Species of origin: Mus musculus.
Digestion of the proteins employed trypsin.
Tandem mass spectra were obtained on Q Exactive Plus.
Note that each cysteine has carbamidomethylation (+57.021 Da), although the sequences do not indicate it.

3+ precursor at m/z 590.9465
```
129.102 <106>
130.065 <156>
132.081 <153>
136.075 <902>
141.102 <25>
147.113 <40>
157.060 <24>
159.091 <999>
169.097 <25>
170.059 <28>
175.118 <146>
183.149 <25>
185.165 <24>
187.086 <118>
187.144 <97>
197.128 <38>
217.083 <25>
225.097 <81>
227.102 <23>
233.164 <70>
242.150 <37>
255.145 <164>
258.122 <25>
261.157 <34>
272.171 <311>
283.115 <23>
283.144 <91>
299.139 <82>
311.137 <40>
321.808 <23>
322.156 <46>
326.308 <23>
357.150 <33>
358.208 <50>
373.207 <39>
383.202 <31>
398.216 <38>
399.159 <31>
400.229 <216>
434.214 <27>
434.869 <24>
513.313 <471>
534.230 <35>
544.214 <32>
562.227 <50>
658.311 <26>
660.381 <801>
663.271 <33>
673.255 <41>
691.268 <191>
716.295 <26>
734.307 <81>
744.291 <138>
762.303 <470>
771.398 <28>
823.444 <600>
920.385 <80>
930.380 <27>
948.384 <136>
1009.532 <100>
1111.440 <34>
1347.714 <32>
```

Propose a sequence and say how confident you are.
HSSSYEAWYFLQPR
ID confidence: firm, 99%

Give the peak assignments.
175.12: y1 | 272.17: y2 | 400.23: y3 | 513.31: y4 | 660.38: y5 | 823.44: y6 | 1009.53: y7 | 225.10: b2 | 399.16: b4 | 562.23: b5 | 691.27: b6 | 762.30: b7 | 948.38: b8 | 1111.44: b9 | 255.15: y2-NH3 | 383.20: y3-NH3 | 544.21: b5-H2O | 673.26: b6-H2O | 744.29: b7-H2O | 930.38: b8-H2O | 534.23: a5 | 663.27: a6 | 734.31: a7 | 920.39: a8 | 233.16: internal FL-CO | 242.15: internal LQ | 258.12: internal AW | 261.16: internal FL | 283.14: internal YF-CO | 311.14: internal YF | 136.08: imm Y | 159.09: imm W

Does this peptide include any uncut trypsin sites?
No.

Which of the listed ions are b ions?
b2, b4, b5, b6, b7, b8 and b9.

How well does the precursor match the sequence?
Using the theoretical m/z of 590.9460, one obtains an error of +0.8 ppm.

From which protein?
Ras GTPase-activating protein 3 (Rasa3, Q60790), residues 255 to 268.